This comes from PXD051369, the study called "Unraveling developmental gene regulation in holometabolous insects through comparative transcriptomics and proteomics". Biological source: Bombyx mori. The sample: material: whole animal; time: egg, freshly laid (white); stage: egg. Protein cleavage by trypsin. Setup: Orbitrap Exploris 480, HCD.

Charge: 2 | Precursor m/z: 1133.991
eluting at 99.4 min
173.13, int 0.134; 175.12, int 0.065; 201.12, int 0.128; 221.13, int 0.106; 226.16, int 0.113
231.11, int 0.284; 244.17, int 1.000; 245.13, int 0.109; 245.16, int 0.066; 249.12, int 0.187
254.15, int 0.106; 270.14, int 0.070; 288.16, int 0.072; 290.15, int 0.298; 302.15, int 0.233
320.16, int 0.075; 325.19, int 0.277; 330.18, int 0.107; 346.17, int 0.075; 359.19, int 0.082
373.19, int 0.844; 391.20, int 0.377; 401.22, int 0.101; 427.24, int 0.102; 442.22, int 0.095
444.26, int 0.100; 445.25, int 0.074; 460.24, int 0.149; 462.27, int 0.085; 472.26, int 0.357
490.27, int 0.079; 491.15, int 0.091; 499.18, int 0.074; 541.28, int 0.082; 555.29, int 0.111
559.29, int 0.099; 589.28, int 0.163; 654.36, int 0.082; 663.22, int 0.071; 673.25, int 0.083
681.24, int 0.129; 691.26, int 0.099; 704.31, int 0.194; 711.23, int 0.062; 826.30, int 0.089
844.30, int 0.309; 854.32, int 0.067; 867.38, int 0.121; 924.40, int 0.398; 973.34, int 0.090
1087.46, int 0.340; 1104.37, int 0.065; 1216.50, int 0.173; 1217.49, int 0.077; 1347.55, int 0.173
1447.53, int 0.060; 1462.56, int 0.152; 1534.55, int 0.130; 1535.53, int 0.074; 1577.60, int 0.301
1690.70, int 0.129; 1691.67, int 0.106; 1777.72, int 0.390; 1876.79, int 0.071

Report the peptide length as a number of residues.
A total of 20 residues.

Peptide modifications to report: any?
Modifications to report: none.

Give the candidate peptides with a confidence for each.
{"AAFTVSLDDMEYGYDETDPK": "99%"}

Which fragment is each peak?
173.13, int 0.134 int TV-CO; 175.12, int 0.065 none; 201.12, int 0.128 int TV; 221.13, int 0.106 int FT-CO; 226.16, int 0.113 y2-H2O
231.11, int 0.284 int FT-H2O; 244.17, int 1.000 y2; 245.13, int 0.109 none; 245.16, int 0.066 none; 249.12, int 0.187 int FT
254.15, int 0.106 none; 270.14, int 0.070 int TVS-H2O; 288.16, int 0.072 int TVS; 290.15, int 0.298 b3; 302.15, int 0.233 int AFT-H2O
320.16, int 0.075 int AFT; 325.19, int 0.277 none; 330.18, int 0.107 none; 346.17, int 0.075 none; 359.19, int 0.082 y3
373.19, int 0.844 b4-H2O; 391.20, int 0.377 b4; 401.22, int 0.101 none; 427.24, int 0.102 none; 442.22, int 0.095 none
444.26, int 0.100 none; 445.25, int 0.074 none; 460.24, int 0.149 y4; 462.27, int 0.085 a5; 472.26, int 0.357 b5-H2O
490.27, int 0.079 b5; 491.15, int 0.091 int DDME; 499.18, int 0.074 int YGYD; 541.28, int 0.082 none; 555.29, int 0.111 none
559.29, int 0.099 b6-H2O; 589.28, int 0.163 y5; 654.36, int 0.082 none; 663.22, int 0.071 none; 673.25, int 0.083 none
681.24, int 0.129 none; 691.26, int 0.099 none; 704.31, int 0.194 y6; 711.23, int 0.062 none; 826.30, int 0.089 none
844.30, int 0.309 none; 854.32, int 0.067 none; 867.38, int 0.121 y7; 924.40, int 0.398 y8; 973.34, int 0.090 none
1087.46, int 0.340 y9; 1104.37, int 0.065 none; 1216.50, int 0.173 y10; 1217.49, int 0.077 none; 1347.55, int 0.173 y11
1447.53, int 0.060 none; 1462.56, int 0.152 y12; 1534.55, int 0.130 none; 1535.53, int 0.074 none; 1577.60, int 0.301 y13
1690.70, int 0.129 y14; 1691.67, int 0.106 none; 1777.72, int 0.390 y15; 1876.79, int 0.071 y16

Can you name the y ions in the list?
y2, y3, y4, y5, y6, y7, y8, y9, y10, y11, y12, y13, y14, y15 and y16.